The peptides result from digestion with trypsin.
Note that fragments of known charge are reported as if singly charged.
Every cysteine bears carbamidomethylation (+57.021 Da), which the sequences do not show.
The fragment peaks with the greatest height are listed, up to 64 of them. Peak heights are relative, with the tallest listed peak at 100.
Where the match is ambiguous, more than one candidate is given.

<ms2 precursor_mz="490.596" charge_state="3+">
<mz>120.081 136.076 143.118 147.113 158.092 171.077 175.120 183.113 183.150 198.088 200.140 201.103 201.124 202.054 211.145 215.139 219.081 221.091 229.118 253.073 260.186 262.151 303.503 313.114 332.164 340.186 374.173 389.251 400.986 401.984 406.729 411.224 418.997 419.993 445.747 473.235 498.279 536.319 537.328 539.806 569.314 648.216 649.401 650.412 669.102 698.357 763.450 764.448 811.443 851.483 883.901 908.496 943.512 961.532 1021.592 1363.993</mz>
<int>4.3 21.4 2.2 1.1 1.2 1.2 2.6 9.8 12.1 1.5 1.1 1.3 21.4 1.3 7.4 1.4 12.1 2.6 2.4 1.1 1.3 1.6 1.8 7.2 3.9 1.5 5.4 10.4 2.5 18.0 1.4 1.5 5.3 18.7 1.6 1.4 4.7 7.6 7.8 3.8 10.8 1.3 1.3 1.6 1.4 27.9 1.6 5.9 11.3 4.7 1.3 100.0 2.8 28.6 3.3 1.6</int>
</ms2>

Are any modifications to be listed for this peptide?
No modification to report.

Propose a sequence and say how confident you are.
* EVYGLPLEAHVSR (0.99)

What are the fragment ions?
Imm-Y at 136.076; y1-NH3 at 158.092; y1 at 175.120; LP-CO internal at 183.150; a2 at 201.124; LP internal at 211.145; YG internal at 221.091; b2 at 229.118; y2 at 262.151; PLE internal at 340.186; b3-H2O at 374.173; PLEA internal at 411.224; y8-H2O 2+ at 445.747; y4 at 498.279; y10 2+ at 539.806; y5 at 569.314; y6 at 698.357; y7 at 811.443; y8 at 908.496

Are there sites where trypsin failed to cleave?
No site was missed.

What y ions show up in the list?
y1, y2, y4, y5, y6, y7, y8 and y10.

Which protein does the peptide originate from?
Dystroglycan 1 (LOC118265744, A0A9R0DNI7, Spodoptera frugiperda), residues 683 to 695 (other genes whose proteins hold it: 3).

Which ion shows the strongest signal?
The peak at m/z 908.496 is y8: the last 8 residues (PLEAHVSR), charge 1+.